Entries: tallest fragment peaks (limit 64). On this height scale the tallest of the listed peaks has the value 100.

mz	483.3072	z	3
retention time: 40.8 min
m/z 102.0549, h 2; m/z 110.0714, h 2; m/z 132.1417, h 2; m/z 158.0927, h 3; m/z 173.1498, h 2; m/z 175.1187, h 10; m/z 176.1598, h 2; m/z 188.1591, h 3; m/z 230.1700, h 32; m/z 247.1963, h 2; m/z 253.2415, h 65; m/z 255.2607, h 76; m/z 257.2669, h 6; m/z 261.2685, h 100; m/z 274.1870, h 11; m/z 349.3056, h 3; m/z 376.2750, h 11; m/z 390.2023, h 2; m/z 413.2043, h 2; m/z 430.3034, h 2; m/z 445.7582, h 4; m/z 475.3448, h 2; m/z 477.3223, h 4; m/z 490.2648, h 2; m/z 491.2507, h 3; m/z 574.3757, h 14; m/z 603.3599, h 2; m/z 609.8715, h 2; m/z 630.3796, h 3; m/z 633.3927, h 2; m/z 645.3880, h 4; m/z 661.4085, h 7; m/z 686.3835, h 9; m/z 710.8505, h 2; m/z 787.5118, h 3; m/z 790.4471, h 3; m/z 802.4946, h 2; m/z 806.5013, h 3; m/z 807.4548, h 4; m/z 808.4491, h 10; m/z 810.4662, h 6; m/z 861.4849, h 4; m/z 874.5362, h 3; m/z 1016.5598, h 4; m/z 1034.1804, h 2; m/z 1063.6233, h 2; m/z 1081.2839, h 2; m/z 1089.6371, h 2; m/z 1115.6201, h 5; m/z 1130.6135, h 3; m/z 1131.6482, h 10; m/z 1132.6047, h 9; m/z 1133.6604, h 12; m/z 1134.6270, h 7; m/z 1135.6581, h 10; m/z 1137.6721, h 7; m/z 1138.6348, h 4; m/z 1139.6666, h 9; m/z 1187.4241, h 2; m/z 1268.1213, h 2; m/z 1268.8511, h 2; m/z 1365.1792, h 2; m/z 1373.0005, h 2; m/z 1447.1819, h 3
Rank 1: [TMT6plex]-K[TMT6plex]AESPTK[TMT6plex]
Assignment confidence: probable, 90%
Modified residues: a TMT 6/10/11-plex tag on the N-terminus, a TMT 6/10/11-plex tag on K1 and a TMT 6/10/11-plex tag on K7
Molecular formula: C56[13C]12H117N12[15N]3O18
Share of listed intensity explained: 15%
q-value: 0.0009
Order not shown by the fragments: none
Fragment assignments: 102.0549 = imm. E; 230.1700 = cleaved tag; 376.2750 = y1+; 477.3223 = y2+; 574.3757 = y3+; 661.4085 = y4+; 787.5118 = b3+; 790.4471 = y5+; 861.4849 = y6+; 874.5362 = b4+

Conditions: organism=Mytilus galloprovincialis. Sample conditions: run type: fraction series; material: gills; mixed conditions: control, solvent control (acetone) and TDCPP 10 µg/L at 7 and 28 days; extract: high pH reversed-phase peptide fraction; fraction: fraction 5. Cleavage enzyme: trypsin. The instrument was LTQ Orbitrap Elite.